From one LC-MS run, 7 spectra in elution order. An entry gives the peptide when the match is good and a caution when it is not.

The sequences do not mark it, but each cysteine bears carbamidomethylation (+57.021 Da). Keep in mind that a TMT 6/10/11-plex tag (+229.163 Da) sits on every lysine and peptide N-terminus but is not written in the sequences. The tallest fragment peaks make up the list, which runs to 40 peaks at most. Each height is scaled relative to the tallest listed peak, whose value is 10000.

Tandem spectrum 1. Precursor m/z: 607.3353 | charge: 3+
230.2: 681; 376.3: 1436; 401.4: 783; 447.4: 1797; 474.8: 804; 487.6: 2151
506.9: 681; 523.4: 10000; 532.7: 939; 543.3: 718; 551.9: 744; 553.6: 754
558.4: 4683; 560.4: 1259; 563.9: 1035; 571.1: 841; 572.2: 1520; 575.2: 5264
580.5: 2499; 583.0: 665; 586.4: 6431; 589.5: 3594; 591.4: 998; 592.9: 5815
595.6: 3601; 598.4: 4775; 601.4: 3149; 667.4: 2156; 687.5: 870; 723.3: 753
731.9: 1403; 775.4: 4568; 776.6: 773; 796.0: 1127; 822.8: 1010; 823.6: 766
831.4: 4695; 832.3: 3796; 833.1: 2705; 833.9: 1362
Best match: QETGREDGGTLAK
Probability correct: 0.99
Next best: none
Bonds covered: 9 of 12
Protein: Ubiquitin carboxyl-terminal hydrolase 8 (USP8, P40818)
Residues: 139-151
Protein's organism: Homo sapiens
Neutral mass: 1818.984 Da
Marked peaks: y1 376.3; b5++ 401.4; y2 447.4; b7++ 523.4; b8++ 551.9; y3 560.4; b9++ 580.5; parent-H2O+++ 601.4; y11++ 667.4; b11++ 687.5; y12++ 731.9; y6 775.4; y6 isotope 776.6

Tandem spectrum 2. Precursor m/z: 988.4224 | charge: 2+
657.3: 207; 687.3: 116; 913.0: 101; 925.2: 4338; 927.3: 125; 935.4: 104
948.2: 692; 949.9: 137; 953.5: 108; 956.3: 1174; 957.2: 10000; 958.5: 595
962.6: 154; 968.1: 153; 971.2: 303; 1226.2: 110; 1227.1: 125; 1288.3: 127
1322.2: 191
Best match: M(ox)GGM(ox)EGPFGGGMENMGR
Probability correct: 0.15
Next best: M(ox)GGMEGPFGGGM(ox)ENMGR (0.10); M(ox)GGMEGPFGGGMENM(ox)GR (0.10); MGGM(ox)EGPFGGGM(ox)ENMGR (0.10); none of these (0.55)
Positional isomers that this scan does not fully resolve.
Neutral mass: 1974.830 Da
Marked peaks for the first candidate: no ion series assigned

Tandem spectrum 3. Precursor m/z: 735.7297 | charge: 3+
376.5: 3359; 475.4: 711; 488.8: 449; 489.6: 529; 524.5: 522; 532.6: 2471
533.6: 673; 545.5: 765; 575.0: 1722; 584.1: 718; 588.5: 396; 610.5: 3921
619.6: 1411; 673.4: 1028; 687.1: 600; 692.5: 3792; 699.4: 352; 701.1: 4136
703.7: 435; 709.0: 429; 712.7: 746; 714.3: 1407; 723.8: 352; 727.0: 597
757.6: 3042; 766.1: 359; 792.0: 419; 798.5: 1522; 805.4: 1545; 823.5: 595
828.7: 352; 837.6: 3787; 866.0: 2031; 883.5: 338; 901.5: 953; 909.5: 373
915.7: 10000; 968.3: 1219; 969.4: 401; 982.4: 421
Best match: HVPDSGATATAYLCGVK
Probability correct: 0.99
Next best: none
Bonds covered: 7 of 16
Neutral mass: 2204.167 Da
Marked peaks: y1 376.5; y2 475.4; y3 532.6; b3-H2O 545.5; b10-H2O++ 575.0; b10++ 584.1; b11-H2O++ 610.5; b11++ 619.6; y4 692.5; b12++ 701.1; b13++ 757.6; y5 805.4; b14++ 837.6; b15++ 866.0; b16++ 915.7; y6 968.3; y6 isotope 969.4

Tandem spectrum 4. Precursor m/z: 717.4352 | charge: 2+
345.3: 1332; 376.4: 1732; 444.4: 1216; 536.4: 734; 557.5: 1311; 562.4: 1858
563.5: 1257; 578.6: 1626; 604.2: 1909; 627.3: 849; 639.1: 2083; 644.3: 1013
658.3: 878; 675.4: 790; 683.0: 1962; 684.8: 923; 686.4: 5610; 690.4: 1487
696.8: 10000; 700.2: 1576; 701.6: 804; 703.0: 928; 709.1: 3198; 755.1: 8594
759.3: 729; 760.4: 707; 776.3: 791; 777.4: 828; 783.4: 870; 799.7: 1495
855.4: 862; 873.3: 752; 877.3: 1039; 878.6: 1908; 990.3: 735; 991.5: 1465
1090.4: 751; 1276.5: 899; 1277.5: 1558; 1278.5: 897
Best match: DVLTTIGEK
Probability correct: 0.99
Next best: none
Bonds covered: 6 of 8
Protein: T-complex protein 11-like protein 1 (TCP11L1, Q9NUJ3)
Residues: 391-399
Protein's organism: Homo sapiens
Neutral mass: 1432.856 Da
Marked peaks: b1 345.3; y1 376.4; b2 444.4; y8-H2O++ 536.4; b3 557.5; y3 562.4; y4 675.4

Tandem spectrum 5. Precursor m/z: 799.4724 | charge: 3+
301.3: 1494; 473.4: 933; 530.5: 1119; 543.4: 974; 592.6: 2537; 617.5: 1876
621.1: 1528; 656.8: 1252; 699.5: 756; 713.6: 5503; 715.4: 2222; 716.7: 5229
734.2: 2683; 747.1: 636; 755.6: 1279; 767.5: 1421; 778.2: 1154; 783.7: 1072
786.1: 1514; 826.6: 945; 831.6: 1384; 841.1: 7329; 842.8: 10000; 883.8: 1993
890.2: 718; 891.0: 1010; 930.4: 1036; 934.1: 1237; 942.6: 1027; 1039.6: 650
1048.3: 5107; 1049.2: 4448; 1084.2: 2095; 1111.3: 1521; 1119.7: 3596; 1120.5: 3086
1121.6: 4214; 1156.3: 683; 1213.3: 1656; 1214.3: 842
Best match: APSLDIKGPEVDVSGPK
Probability correct: 0.99
Next best: none
Bonds covered: 11 of 16
Protein: Neuroblast differentiation-associated protein AHNAK (AHNAK, Q09666)
Residues: 3324-3340
Protein's organism: Homo sapiens
Neutral mass: 2395.395 Da
Marked peaks: b1 301.3; y2 473.4; y3 530.5; b7++ 592.6; y4 617.5; b8++ 621.1; b5 713.6; y5 716.7; b10++ 734.2; b11++ 783.7; y11++ 786.1; b6 826.6; y6 831.6; b12++ 841.1; y12++ 842.8; y7 930.4; b14++ 934.1; y16-H2O++ 1039.6

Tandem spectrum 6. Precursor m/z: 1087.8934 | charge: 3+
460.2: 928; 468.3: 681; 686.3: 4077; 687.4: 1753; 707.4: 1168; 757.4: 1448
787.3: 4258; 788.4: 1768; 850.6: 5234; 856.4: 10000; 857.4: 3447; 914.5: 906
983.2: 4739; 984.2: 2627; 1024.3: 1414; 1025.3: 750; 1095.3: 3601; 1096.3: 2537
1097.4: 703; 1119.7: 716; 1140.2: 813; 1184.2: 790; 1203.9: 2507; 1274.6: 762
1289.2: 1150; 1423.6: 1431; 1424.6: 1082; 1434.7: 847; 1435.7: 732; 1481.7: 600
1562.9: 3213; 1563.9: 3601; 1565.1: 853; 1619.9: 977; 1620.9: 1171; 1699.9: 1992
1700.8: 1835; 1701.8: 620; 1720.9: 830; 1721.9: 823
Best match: TPETVVPAAPELQPSTSTDQPVTPEPTSR
Probability correct: 0.90
Next best: none
Bonds covered: 10 of 28
Protein: Mediator of DNA damage checkpoint protein 1 (MDC1, Q14676)
Residues: 1526-1554
Protein's organism: Homo sapiens
Neutral mass: 3260.658 Da
Marked peaks: y4 460.2; y6 686.3; y6 isotope 687.4; b5 757.4; y7 787.3; y7 isotope 788.4; y16++ 850.6; b6 856.4; b6 isotope 857.4; y17++ 914.5; y9 983.2; y9 isotope 984.2; b8 1024.3; b8 isotope 1025.3; b9 1095.3; b9 isotope 1096.3; y21++ 1119.7; b20++ 1140.2; y23++ 1203.9; b12 1434.7; b12 isotope 1435.7; b13 1562.9; b13 isotope 1563.9; y16 1699.9; y16 isotope 1700.8

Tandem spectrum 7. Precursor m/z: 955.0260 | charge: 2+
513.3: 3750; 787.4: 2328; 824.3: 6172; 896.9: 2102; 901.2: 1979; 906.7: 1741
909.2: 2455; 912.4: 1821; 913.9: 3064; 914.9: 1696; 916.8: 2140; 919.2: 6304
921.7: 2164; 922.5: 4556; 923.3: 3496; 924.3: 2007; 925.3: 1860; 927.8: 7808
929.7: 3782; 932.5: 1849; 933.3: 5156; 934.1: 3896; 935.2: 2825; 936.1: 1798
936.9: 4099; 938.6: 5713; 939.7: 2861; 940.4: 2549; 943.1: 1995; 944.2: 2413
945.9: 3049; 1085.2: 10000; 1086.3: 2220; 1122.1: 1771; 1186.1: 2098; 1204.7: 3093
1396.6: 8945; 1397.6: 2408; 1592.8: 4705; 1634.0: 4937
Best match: SPVPLTPPGCVALDTR
Probability correct: 0.55
Next best: none of these (0.45)
Neutral mass: 1908.037 Da
Marked peaks: b3 513.3; b6 824.3; b7 921.7; parent-H2O++ 945.9; y10 1085.2; y10 isotope 1086.3; y13 1396.6; y13 isotope 1397.6; y15 1592.8; b14 1634.0

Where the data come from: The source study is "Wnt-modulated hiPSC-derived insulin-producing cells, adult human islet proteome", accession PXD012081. Source organism: Homo sapiens. Digestion protease: trypsin. Fragmentation: CID; instrument: Orbitrap Fusion. Fragments were measured at unit resolution, so match them within 0.5 m/z.